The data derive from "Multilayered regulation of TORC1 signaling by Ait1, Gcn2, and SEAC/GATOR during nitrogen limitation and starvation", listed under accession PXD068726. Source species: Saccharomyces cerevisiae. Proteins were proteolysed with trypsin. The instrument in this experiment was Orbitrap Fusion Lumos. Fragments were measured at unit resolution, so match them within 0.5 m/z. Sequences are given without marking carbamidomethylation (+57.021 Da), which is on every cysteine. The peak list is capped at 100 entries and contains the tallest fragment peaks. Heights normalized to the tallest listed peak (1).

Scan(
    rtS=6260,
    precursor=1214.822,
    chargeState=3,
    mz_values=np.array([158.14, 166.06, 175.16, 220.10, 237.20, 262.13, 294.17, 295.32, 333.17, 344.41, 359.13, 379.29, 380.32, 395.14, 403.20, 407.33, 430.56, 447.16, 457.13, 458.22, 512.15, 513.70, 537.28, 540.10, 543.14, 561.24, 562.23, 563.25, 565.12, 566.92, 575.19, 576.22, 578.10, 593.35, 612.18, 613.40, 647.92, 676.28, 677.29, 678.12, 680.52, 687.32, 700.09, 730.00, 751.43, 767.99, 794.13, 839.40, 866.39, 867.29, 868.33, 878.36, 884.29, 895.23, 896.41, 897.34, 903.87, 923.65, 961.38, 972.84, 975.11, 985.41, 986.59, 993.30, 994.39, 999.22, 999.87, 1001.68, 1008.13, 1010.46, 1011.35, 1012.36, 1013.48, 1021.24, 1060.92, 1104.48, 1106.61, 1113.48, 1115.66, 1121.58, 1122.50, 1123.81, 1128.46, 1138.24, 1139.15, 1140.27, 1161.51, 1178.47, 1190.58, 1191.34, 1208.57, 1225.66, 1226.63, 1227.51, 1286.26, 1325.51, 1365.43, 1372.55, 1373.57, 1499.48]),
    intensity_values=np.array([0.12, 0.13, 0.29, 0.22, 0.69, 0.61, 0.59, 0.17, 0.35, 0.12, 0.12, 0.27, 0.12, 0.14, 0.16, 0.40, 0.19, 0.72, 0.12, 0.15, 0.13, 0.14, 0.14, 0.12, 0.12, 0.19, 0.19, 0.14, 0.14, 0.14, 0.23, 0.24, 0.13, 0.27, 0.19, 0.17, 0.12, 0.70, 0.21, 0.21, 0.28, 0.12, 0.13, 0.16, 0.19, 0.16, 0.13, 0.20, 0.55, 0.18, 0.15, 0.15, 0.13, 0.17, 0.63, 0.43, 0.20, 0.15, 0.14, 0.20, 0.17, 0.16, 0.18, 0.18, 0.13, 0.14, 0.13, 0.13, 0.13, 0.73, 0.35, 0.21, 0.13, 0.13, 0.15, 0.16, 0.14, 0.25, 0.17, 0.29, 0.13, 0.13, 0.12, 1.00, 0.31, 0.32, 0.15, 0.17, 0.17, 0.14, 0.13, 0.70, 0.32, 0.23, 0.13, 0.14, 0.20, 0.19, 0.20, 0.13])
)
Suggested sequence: VHGISVSADFDS(+79.97)DNEDNEDGSFSQNGYNDNASR
Match probability: 0.65
Close rivals: VHGISVSADFDSDNEDNEDGS(+79.97)FSQNGYNDNASR, 0.30
The doubt is over which residue is modified.
From protein: Epsin-3 (ENT3, P47160)
Position in protein: 192-224
Protein's organism: Saccharomyces cerevisiae
Matched peaks for the first candidate: y9 = 1010.46, y4 = 447.16, y6 = 676.28, y11 = 1225.66, b2 = 237.20, y8 = 896.41, y2 = 262.13, b3 = 294.17, b9 = 866.39, y8 iso1 = 897.34, b4 = 407.33, y9 iso1 = 1011.35, y3 = 333.17, y11 iso1 = 1226.63, y1 = 175.16, b7 = 680.52, b6 = 593.35, a4 = 379.29, y6 iso1 = 677.29, y7 = 839.40, y12 iso1 = 1373.57, b8 = 751.43, y5 = 562.23, y12 = 1372.55, b9 iso1 = 867.29, y8-H2O = 878.36, y1-NH3 = 158.14, b11 = 1128.46